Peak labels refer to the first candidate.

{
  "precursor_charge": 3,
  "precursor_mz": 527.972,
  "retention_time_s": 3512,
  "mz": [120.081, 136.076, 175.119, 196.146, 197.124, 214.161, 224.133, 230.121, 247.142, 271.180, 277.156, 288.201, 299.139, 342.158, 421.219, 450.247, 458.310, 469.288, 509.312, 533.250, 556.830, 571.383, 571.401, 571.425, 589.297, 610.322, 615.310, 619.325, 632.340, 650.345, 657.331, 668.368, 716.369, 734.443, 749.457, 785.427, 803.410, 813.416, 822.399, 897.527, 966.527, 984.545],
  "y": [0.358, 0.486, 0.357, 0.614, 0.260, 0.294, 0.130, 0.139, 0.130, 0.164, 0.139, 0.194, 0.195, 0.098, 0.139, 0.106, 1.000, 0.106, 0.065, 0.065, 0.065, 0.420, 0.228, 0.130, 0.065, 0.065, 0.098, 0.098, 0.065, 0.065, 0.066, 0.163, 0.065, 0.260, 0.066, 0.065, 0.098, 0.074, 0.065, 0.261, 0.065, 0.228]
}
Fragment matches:
y1 +R 175.119
y2 +L 288.201
y4 +GL 458.310
y5 +L 571.401
y6 +Y 734.443
y7 +Y 897.527
y8 +S 984.545
y9^2+ +K 556.830
y2-NH3 271.180
y8-H2O 966.527
b6-NH3 668.368
internal YL 277.156
imm(Y) 136.076
Best candidate: QILDKSYYLGLLR [99%]
Elemental formula: C74H120N18O20 | Calculated monoisotopic mass: 1580.8926 Da | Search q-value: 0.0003 | From protein: Intraflagellar transport protein 74 homolog (Ift74, Q8BKE9) | Taxon: Mus musculus | Measured neutral mass: 1580.894 Da | Residues the ladder does not order: Q1-D4, G10-L11

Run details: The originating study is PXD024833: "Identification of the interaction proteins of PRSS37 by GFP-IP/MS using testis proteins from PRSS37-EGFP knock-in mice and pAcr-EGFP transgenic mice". Species: Mus musculus. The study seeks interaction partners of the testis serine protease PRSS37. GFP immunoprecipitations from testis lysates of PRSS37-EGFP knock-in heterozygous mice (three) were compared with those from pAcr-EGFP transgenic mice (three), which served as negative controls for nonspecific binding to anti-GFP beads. Conditions of this sample: material: testis; genotype: PRSS37-EGFP knock-in heterozygous; extract: anti-GFP immunoprecipitation. The digest was prepared with trypsin. The mass spectrometer was TripleTOF 5600.